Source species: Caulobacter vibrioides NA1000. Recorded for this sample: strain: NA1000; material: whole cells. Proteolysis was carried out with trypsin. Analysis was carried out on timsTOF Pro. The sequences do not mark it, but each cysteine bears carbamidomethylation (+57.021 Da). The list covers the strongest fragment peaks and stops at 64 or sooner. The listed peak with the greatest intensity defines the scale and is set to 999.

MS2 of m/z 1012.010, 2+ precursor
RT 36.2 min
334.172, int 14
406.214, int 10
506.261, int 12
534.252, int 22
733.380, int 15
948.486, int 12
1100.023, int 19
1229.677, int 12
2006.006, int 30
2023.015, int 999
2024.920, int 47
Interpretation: LYGAEPANFLDVGGGASKEK
Assignment confidence: tentative
Could also be: none found
Annotated peaks: b3 334.172; a5 506.261; b5 534.252; y8 733.380; precursor 2023.015